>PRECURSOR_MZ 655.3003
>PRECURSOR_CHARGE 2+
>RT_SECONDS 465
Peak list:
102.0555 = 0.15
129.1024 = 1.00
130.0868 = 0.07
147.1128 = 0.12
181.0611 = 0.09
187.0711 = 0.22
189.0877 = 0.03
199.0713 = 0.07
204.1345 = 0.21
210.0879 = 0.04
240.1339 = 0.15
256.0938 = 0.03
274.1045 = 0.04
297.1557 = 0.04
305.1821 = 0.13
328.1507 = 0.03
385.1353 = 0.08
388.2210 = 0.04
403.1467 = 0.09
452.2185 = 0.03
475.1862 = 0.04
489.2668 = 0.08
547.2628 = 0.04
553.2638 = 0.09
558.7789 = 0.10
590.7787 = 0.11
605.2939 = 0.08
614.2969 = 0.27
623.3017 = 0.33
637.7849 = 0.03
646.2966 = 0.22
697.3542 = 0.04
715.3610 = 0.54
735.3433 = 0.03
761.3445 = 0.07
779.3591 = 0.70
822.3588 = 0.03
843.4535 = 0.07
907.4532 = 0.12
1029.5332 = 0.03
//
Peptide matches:
1. ESGEKPETM(+15.99)TGK 0.99
Modified residues: oxidation on M9
Elemental formula: C52H88N14O23S
Calculated monoisotopic mass: 1308.5867 Da
Matched intensity: 85%
Bonds covered: 10 of 11
Protein match: HM13 (MEDL_18272, A0A8S3RFK2)
Measured neutral mass: 1308.586 Da
Stretches of unproven order: P6-E7
Peak assignments: y1-H2O at 129.1024, y7 at 779.3591, y7-CH4SO at 715.3610, prec-CH4SO++ at 623.3017, prec-H2O++ at 646.2966, int(GE) at 187.0711, y2 at 204.1345, a1 at 102.0555, y3 at 305.1821, y8 at 907.4532, y1 at 147.1128, y11++ at 590.7787, y11-CH4SO++ at 558.7789, b4 at 403.1467, y5 at 553.2638, b4-H2O at 385.1353, y5-CH4SO at 489.2668, y7-H2O at 761.3445, b2-H2O at 199.0713, y8-CH4SO at 843.4535, y1-NH3 at 130.0868, y10++ at 547.2628, y4-CH4SO at 388.2210, b3 at 274.1045, int(PETM(+15.99)) at 475.1862, a2 at 189.0877, int(PET) at 328.1507, y4 at 452.2185, b3-H2O at 256.0938

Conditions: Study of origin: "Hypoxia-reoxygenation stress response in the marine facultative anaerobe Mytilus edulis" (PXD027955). Organism: Mytilus edulis. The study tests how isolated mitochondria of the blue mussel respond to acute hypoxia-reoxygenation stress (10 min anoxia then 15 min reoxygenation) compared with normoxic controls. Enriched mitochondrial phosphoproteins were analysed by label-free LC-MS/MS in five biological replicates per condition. Sample conditions: material: digestive gland mitochondria; extract: phosphoprotein enrichment; treatment: hypoxia-reoxygenation (10 min anoxia, 15 min reoxygenation). Proteins were digested with trypsin. Data acquired on Q Exactive.